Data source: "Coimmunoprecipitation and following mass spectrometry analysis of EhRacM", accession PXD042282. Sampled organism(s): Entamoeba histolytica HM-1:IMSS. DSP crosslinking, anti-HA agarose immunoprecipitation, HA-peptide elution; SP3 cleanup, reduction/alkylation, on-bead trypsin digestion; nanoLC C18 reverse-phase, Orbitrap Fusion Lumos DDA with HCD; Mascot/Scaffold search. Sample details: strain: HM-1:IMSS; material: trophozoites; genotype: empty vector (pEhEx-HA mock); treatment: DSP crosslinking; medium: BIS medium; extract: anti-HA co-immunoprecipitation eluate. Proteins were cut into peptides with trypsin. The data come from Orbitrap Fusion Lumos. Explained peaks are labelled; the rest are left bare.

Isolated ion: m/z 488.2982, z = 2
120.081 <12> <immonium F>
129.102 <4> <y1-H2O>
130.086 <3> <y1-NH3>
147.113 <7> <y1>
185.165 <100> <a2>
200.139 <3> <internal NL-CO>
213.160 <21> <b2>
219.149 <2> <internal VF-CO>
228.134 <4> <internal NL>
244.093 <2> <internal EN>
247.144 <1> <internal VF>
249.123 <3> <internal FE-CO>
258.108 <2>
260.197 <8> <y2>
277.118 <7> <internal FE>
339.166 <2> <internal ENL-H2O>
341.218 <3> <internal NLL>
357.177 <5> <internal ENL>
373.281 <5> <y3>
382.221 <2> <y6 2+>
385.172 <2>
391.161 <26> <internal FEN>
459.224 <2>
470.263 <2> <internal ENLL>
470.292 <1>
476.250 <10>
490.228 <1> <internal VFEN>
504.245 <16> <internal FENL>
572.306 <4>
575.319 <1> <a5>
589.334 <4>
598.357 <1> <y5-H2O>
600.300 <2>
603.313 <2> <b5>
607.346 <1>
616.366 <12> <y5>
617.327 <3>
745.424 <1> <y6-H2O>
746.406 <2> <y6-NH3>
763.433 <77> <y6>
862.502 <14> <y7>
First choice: LVFENLLK
Confidence: very strong, 99%
Modified residues: none | Precursor error: +1.8 ppm | Explained intensity: 92% | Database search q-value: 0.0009